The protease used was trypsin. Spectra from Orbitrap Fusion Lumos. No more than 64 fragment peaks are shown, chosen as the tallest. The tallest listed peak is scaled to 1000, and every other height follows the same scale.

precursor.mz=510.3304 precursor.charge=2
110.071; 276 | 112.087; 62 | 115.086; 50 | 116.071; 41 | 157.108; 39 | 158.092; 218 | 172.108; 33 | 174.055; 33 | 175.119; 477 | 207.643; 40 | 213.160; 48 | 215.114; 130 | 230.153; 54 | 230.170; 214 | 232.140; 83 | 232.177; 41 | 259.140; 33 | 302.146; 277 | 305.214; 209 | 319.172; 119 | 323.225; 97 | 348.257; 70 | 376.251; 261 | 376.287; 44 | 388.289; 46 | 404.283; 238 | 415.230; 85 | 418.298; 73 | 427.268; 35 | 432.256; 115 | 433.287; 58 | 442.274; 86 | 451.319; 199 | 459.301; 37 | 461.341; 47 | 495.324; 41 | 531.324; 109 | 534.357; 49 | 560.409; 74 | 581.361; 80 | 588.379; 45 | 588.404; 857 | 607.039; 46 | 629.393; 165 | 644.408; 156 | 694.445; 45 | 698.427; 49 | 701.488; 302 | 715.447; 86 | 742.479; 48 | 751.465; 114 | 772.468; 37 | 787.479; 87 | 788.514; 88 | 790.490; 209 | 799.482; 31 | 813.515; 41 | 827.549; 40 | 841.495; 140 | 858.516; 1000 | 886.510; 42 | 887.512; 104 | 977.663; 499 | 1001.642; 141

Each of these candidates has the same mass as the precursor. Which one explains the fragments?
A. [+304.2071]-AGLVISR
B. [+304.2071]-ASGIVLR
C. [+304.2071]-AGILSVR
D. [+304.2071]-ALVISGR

Candidate D. The b and y ion matches total 3 for A, 3 for B, 3 for C and 10 for D.

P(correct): 0.99
Fragment annotation:
m/z 588.404: b3
m/z 175.119: y1
m/z 701.488: b4
m/z 302.146: y3-NH3
m/z 376.251: b1
m/z 158.092: y1-NH3
m/z 305.214: tag ion
m/z 644.408: y6
m/z 215.114: y2-NH3
m/z 319.172: y3
m/z 432.256: y4
m/z 531.324: y5
m/z 788.514: b5
m/z 415.230: y4-NH3
m/z 232.140: y2
m/z 560.409: a3
m/z 348.257: a1
m/z 112.087: imm R-NH3
m/z 461.341: a2
m/z 157.108: y1-H2O